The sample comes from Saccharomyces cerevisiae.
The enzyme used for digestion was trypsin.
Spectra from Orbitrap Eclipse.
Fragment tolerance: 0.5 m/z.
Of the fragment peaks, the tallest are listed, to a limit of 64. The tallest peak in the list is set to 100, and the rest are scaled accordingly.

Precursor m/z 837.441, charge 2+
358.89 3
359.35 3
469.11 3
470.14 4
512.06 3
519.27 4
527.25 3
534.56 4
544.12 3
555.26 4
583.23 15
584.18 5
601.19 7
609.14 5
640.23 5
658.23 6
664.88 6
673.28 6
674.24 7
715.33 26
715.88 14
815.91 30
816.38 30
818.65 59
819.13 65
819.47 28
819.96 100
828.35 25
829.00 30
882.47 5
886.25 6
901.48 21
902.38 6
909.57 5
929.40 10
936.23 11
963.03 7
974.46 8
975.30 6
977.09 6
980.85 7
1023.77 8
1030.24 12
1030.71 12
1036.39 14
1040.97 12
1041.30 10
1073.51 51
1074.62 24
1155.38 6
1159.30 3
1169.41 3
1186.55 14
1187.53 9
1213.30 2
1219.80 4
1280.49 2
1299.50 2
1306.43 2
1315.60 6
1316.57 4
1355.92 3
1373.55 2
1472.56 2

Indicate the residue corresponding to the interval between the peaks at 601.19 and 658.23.
The interval measures 57.04 and matches glycine (G), residue mass 57.02.

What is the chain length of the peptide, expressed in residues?
It contains 15 residues.

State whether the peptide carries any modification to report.
No modification to report.

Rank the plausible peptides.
{"EDDKIGDLNFLIGPK": "99%"}

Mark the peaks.
470.14 (b4-H2O) | 527.25 (y5) | 583.23 (b5-H2O) | 601.19 (b5) | 640.23 (b6-H2O) | 658.23 (b6) | 674.24 (y6) | 715.33 (y13²⁺) | 828.35 (parent-H2O²⁺) | 886.25 (b8) | 901.48 (y8) | 902.38 (y8 M+1) | 1073.51 (y10) | 1074.62 (y10 M+1) | 1186.55 (y11) | 1187.53 (y11 M+1) | 1373.55 (b12)